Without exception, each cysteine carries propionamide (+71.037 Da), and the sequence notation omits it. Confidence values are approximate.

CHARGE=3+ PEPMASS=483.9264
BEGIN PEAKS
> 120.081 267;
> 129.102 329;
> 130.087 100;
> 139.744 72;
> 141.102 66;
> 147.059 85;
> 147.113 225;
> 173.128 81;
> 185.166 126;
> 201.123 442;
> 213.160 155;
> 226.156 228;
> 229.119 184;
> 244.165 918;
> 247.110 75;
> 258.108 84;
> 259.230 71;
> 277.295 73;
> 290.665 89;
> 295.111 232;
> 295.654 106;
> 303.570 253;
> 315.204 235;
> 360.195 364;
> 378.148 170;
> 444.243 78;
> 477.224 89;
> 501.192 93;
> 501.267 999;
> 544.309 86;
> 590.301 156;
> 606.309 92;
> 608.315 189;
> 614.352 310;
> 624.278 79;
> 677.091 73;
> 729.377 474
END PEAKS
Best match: IVM[Oxidation]FTIDIGEAPK [0.99]
Error: -0.8 ppm | Explained intensity: 80% | Protein: RNP24 (TMED2, C3V9V7) | Species: Bos taurus | Measured neutral mass: 1448.757 Da | Stretches of unproven order: I1-V2, F4-T5
Peak identities: y5 at 501.267, y2 at 244.165, y7 at 729.377, int. ID-CO at 201.123, b3 at 360.195, y1-H2O at 129.102, y6 at 614.352, immonium F at 120.081, y3 at 315.204, int. M[Oxidation]F at 295.111, y2-H2O at 226.156, y1 at 147.113, b5 at 608.315, int. ID at 229.119, b5-H2O at 590.301, b2 at 213.160, a2 at 185.166, y1-NH3 at 130.087, int. GEA at 258.108, y4 at 444.243, int. VM[Oxidation] at 247.110

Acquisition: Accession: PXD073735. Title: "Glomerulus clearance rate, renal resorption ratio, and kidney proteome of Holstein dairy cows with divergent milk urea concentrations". The sample is from Bos taurus. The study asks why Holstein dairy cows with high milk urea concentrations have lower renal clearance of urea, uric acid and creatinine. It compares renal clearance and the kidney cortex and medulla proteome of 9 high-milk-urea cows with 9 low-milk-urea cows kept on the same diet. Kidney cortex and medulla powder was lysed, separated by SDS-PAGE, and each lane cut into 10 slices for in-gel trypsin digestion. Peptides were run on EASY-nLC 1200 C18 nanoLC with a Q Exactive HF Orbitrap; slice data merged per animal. Experimental condition: strain: German Holstein; material: kidney cortex and medulla; medium: total mixed ration, 15% crude protein. The digesting enzyme was trypsin. Instrument | Q Exactive HF.